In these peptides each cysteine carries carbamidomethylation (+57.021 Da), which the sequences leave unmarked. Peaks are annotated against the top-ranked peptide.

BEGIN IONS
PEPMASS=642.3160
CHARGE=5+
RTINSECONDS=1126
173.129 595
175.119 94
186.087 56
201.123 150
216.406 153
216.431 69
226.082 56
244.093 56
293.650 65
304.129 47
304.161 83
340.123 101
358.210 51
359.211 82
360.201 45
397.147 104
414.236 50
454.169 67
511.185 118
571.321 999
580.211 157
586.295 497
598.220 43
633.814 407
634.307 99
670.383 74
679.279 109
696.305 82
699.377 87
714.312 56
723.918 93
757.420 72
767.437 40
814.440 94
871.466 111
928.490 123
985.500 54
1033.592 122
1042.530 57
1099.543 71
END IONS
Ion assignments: 1033.592 is y9 | 723.918 is y13++ | 767.437 is y14++ | 201.123 is b2 | 173.129 is a2
Possible peptides:
1) SLENETPNKEEDCQSPTSKPPKPEQPLK 60%

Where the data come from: Taxon: Bos taurus. Conditions of this sample: material: anterior pituitary; time: 21 weeks of age. Protease used: trypsin. Spectra from Q Exactive HF, fragmentation method HCD.